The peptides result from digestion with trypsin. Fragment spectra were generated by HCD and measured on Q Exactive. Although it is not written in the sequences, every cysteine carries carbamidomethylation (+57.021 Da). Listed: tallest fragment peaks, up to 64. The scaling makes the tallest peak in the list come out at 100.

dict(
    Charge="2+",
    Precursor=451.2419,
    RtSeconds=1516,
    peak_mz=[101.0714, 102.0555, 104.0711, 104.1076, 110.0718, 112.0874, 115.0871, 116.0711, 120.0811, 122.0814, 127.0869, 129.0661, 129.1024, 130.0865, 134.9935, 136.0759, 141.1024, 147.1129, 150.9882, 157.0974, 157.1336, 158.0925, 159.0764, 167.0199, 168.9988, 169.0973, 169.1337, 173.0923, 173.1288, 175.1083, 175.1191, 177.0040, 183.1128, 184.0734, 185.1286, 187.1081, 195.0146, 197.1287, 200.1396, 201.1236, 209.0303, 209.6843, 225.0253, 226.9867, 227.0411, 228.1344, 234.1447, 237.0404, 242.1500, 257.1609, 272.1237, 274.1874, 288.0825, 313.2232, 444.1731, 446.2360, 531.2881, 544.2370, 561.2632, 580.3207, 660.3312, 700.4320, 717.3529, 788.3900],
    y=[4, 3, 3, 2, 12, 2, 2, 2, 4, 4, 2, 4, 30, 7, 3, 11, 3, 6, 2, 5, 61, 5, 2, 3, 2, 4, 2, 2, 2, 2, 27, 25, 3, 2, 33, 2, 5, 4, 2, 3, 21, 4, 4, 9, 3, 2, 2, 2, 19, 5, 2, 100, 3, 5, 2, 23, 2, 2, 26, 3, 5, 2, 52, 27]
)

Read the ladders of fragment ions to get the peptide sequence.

The precursor ion (m/z 451.2419, charge 2+) has a neutral mass of 900.469 Da.

y ions in order from the C-terminus, measured from water plus a proton (19.018):
y1 175.1191: +156.1013 = R
y2 274.1874: +99.0683 = V
y4 446.2360: +172.0486 = a gap that could be D + G
y5 561.2632: +115.0272 = D
y6 660.3312: +99.0680 = V
y7 717.3529: +57.0217 = G
y8 788.3900: +71.0371 = A
Subtract the last y ion from the whole peptide (MH+): 113.09 = L/I

The b ladder begins at 1.007 (a proton) and is read from the N-terminus:
b2 185.1286: +184.1213 = a gap that could be A + L/I
b3 242.1500: +57.0214 = G

Putting the steps together: LAGVD(172.0486 Da)VR. This is not a full sequence. L = Leu or Ile.

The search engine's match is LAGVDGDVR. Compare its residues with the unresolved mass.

GD weighs 172.048, for the gap of 172.0486.
Calculated mass 900.466 Da; observed 900.469 Da.

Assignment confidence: high
Peak identities: int(AG-CO) (101.0714), R-NH3 immonium (112.0874), int(AG) (129.0661), int(GV-CO) (129.1024), int(GV) (157.0974), a2 (157.1336), y1-NH3 (158.0925), y1 (175.1191), b2 (185.1286), int(AGV) (228.1344), b3 (242.1500), y2-NH3 (257.1609), int(GVD) (272.1237), y2 (274.1874), int(DGD) (288.0825), y4 (446.2360), y5-NH3 (544.2370), y5 (561.2632), y6 (660.3312), y7 (717.3529), y8 (788.3900)